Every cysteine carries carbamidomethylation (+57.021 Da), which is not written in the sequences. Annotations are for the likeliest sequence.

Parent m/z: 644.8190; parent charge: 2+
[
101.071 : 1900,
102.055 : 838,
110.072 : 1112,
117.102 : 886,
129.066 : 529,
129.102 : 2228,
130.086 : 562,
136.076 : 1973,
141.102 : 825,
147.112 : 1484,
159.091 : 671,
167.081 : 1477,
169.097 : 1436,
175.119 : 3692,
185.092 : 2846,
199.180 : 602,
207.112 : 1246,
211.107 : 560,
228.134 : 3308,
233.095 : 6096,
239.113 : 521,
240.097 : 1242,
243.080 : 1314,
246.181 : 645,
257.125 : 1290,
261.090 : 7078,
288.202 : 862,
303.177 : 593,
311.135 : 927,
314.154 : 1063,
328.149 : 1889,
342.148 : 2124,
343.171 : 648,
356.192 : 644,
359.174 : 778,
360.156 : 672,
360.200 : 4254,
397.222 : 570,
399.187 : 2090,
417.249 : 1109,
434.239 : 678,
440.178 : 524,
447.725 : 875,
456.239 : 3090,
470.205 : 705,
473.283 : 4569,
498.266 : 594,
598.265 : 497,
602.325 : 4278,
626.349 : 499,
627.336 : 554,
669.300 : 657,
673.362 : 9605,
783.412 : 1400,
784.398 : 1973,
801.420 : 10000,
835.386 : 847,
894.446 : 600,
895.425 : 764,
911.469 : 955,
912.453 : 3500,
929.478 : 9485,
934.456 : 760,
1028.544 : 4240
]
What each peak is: [(175.119, "y1"), (303.177, "y2"), (360.200, "y3"), (473.283, "y4"), (602.325, "y5"), (673.362, "y6"), (801.420, "y7"), (929.478, "y8"), (1028.544, "y9"), (261.090, "b2"), (360.156, "b3"), (343.171, "y3-NH3"), (783.412, "y7-H2O"), (784.398, "y7-NH3"), (911.469, "y8-H2O"), (912.453, "y8-NH3"), (456.239, "y8-H2O^2"), (243.080, "b2-H2O"), (342.148, "b3-H2O"), (470.205, "b4-H2O"), (598.265, "b5-H2O"), (669.300, "b6-H2O"), (102.055, "a1"), (233.095, "a2"), (228.134, "int VQ"), (257.125, "int QQ"), (356.192, "int VQQ"), (359.174, "int MVQ"), (101.071, "imm. Q")]
Plausible peptides:
  EMVQQAELGQR - secure
Monoisotopic mass: 1287.6241 Da | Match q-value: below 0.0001 | Order not shown by the fragments: E1-M2

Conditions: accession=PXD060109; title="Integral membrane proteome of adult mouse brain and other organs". The sample originates from Mus musculus. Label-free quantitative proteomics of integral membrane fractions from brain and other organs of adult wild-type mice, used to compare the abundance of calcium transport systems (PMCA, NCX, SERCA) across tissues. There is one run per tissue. The sample: genotype: wild type; material: forebrain; extract: integral membrane fraction (carbonate-extracted); time: adult. The proteins were cleaved with trypsin.